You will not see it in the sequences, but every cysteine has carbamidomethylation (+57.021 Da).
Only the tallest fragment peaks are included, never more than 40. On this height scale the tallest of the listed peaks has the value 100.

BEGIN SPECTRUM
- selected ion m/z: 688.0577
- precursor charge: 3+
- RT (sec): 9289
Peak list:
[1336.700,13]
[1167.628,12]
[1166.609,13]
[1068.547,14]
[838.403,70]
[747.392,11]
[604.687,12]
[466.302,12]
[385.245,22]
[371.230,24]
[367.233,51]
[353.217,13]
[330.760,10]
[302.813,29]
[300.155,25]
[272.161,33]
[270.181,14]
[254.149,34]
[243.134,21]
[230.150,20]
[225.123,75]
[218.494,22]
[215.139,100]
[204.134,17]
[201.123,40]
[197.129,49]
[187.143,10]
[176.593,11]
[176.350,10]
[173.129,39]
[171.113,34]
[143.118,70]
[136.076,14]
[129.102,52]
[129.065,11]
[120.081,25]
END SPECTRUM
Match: ELGILTVAVVTKPFNFEGK
Certainty: 0.90
Mass error: +0.1 ppm; Backbone bonds with an ion: 6 of 18; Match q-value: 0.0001; Protein match: Cell division protein FtsZ (ftsZ, B4F106); Location: 122-140; Stretches of unproven order: E1-L2, I4-V7, A8-V9, V10-K12, P13-E17, G18-K19
Interpreted peaks: 120.081 is imm F, 129.102 is y1-H2O, 204.134 is y2, 215.139 is a2, 225.123 is b2-H2O, 243.134 is b2, 270.181 is int VAV, 272.161 is a3, 300.155 is b3, 371.230 is int TVAV, 385.245 is int GILT, 838.403 is y7, 1166.609 is y10, 1336.700 is y12

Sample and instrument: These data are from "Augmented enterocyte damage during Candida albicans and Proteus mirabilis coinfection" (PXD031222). The study covers Candida albicans and Proteus mirabilis HI4320. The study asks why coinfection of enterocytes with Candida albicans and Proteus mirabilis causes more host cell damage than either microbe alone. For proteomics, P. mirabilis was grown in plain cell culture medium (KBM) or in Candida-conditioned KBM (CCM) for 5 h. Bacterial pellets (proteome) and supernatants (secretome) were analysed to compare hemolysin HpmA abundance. The sample: strain: HI4320; medium: KBM cell culture medium; treatment: none (unconditioned medium); time: 5 h. The proteins were cleaved with trypsin. Source instrument: Q Exactive HF.